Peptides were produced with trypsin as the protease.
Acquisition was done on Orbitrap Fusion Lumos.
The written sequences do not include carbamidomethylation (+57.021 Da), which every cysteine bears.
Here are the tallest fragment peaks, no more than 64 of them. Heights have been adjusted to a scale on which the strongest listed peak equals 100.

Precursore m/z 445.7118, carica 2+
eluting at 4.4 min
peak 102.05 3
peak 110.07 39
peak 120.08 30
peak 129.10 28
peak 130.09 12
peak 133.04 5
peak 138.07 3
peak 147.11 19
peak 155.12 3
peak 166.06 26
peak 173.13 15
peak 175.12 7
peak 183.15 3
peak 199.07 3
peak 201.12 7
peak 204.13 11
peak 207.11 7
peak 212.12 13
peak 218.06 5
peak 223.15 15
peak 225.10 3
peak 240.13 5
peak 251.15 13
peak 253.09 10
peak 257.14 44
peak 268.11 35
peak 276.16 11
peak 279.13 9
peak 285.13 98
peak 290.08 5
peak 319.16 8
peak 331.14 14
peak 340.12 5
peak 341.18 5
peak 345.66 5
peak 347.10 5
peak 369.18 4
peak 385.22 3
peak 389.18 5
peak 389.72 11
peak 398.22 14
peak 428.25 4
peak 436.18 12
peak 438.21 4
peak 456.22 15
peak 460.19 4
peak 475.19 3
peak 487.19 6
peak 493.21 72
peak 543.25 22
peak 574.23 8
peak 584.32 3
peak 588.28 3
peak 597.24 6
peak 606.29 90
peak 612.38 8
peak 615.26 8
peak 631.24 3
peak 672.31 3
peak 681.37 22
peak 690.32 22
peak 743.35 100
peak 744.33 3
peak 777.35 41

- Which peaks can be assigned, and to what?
  102.05 immonium E
110.07 immonium H
120.08 immonium F
129.10 y1-H2O
130.09 y1-NH3
133.04 immonium C(cam)
147.11 y1
218.06 int. GC
223.15 int. HI-CO
251.15 int. HI
257.14 a2
276.16 y2
285.13 b2
290.08 int. CE
331.14 int. IGC
347.10 int. GCE
398.22 b3
436.18 y3
460.19 int. IGCE
475.19 y4-H2O
493.21 y4
588.28 y5-H2O
606.29 y5
743.35 y6

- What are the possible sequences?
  {"FHIGCEK": "firm, 99%"}

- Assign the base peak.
  The m/z 743.35 peak is y6, meaning the last 6 residues (HIGCEK), charge 1+.